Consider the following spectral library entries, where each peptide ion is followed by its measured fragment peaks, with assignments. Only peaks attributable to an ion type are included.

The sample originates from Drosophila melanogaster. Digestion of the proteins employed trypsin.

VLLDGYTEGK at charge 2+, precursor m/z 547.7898
```text
129.103   26% y1-18
130.087   7% y1-17
136.076   16% Y immonium
147.114   13% y1
185.166   100% a2
186.125   5% y2-18
187.108   9% y2-17
199.181   10% internal-LL-28
201.124   14% internal-LD-28
204.135   19% y2
213.161   50% b2
227.176   4% internal-LL
229.119   7% internal-LD
286.141   3% internal-LDG
315.168   11% y3-18
333.179   14% y3
336.123   3% internal-DGY
416.218   5% y4-18
434.227   30% y4
597.289   4% y5
654.313   41% y6
751.329   5% y7-18
752.316   3% y7-17
769.339   57% y7
864.411   7% y8-18
882.423   97% y8
995.507   18% y9
```
Reliability: almost certain, 99%

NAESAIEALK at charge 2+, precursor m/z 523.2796
```text
129.103   16% y1-18
130.087   11% y1-17
141.066   29% internal-SA-18
147.113   25% y1
157.134   5% internal-AI-28
158.093   95% a2
159.077   8% internal-SA
169.061   17% b2-17
173.092   7% internal-AE-28
185.129   5% internal-AI
186.088   58% b2
201.088   10% internal-AE
260.198   17% y2
270.110   7% internal-AES-18
272.162   5% internal-SAI
288.121   7% internal-AES
297.121   4% b3-18
298.106   12% b3-17
314.173   15% internal-AIE
315.131   23% b3
331.236   30% y3
359.157   5% internal-AESA
385.139   3% b4-17
385.211   8% internal-AIEA
401.205   10% internal-ESAI
442.268   9% y4-18
460.279   36% y4
573.364   33% y5
644.401   26% y6
731.432   100% y7
842.463   22% y8-18
860.474   79% y8
931.508   12% y9
```
Reliability: almost certain, 99%

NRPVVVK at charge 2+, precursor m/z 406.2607
```text
112.087   1% R-17 immonium
129.102   45% y1-18
130.086   39% y1-17
147.113   48% y1
169.133   3% internal-PV-28
197.128   4% internal-PV
228.172   2% y2-18
229.156   1% y2-17
246.181   17% y2
254.125   15% b2-17
271.152   19% b2
296.197   5% internal-PVV
345.252   2% y3
351.180   1% b3-17
397.748   3% parent-17^2
439.280   15% a4
450.246   5% b4-17
467.275   62% b4
538.349   71% a5
541.373   3% y5
549.316   6% b5-17
566.344   100% b5
637.417   41% a6
665.414   18% b6
```
Reliability: highly likely, 90%

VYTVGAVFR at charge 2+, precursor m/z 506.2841
```text
120.081   55% F immonium
136.076   73% Y immonium
175.119   16% y1
235.145   56% a2
245.130   14% b2-18
263.141   19% b2
305.161   5% y2-17
346.178   12% b3-18
364.191   7% b3
421.257   5% y3
447.742   7% y8-18^2
492.301   6% y4
549.317   63% y5
648.387   32% y6
749.433   100% y7
894.493   7% y8-18
912.506   9% y8
```
Reliability: almost certain, 99%

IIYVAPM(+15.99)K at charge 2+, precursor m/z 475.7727
```text
129.102   24% y1-18
130.086   8% y1-17
136.076   100% Y immonium
147.113   11% y1
199.181   35% a2
227.176   9% b2
294.149   6% y2
327.204   14% y3-64
391.202   36% y3
398.241   10% y4-64
462.240   16% y4
561.311   9% y5
660.377   15% y6-64
724.375   16% y6
```
Reliability: almost certain, 99%

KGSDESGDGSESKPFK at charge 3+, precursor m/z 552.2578
```text
127.050   6% internal-GS-18
129.102   100% y1-18
130.086   25% y1-17
145.061   6% internal-GS
147.113   50% y1
169.097   6% b2-17
173.056   11% internal-GD
186.124   7% b2
199.072   7% internal-ES-18
216.136   20% internal-SK
217.083   6% internal-ES
217.134   15% internal-PF-28
242.079   7% internal-GSD-18
245.129   12% internal-PF
260.089   10% internal-GSD
293.628   9% b6-18^2
294.183   18% y2
302.636   5% b6^2
359.203   14% y6-18^2
373.225   7% y3-18
388.184   19% b4
391.236   80% y3
411.724   12% y7^2
431.225   7% y8-18^2
440.233   26% y8^2
489.235   10% y9-17^2
517.231   21% b5
519.331   10% y4
526.255   6% y10^2
546.258   20% parent-18^3
569.775   9% y11^2
586.250   11% b6-18
588.353   7% y5-18
604.258   15% b6
606.364   51% y5
643.269   9% b7-18
661.282   24% b7
717.396   8% y6-18
735.406   36% y6
763.839   17% y15^2
764.339   18% y15^2 iso1
776.310   24% b8
815.315   6% b9-18
822.439   22% y7
833.329   23% b9
879.457   22% y8
902.351   12% b10-18
903.337   7% b10-17
920.362   13% b10
994.489   13% y9
1051.509   5% y10
1118.418   6% b12-18
1136.434   9% b12
```
Reliability: almost certain, 99%